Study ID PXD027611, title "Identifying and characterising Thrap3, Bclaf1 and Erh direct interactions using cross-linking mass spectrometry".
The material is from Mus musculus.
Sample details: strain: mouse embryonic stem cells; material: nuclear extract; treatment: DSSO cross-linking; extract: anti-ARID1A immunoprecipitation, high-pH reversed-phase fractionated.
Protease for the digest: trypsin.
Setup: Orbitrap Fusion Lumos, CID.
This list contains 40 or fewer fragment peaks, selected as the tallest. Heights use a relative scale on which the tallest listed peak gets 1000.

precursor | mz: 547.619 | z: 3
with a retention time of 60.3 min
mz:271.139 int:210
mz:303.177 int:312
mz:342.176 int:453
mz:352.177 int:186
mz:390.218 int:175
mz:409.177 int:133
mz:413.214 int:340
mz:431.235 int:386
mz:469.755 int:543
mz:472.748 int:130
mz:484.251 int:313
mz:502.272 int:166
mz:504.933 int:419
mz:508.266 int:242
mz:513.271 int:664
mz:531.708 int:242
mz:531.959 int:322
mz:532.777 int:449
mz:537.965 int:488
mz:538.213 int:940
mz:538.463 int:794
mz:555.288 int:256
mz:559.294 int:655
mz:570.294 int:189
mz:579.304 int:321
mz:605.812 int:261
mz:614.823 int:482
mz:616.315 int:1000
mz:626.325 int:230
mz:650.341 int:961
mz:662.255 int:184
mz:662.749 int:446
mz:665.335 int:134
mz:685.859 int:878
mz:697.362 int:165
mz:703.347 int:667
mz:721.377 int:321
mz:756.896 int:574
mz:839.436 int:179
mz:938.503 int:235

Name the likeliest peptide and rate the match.
GAAAAAAAAAAAVSGGAQQR
Match confidence: firm

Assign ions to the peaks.
303.177 y2, 431.235 y3, 502.272 y4, 559.294 y5, 616.315 y6, 703.347 y7, 352.177 y7^2+, 472.748 y10^2+, 508.266 y11^2+, 579.304 y13^2+, 614.823 y14^2+, 650.341 y15^2+, 685.859 y16^2+, 721.377 y17^2+, 756.896 y18^2+, 504.933 y18^3+, 271.139 b4, 342.176 b5, 413.214 b6, 484.251 b7, 555.288 b8, 626.325 b9, 697.362 b10, 839.436 b12, 938.503 b13, 570.294 y13-18^2+, 605.812 y14-18^2+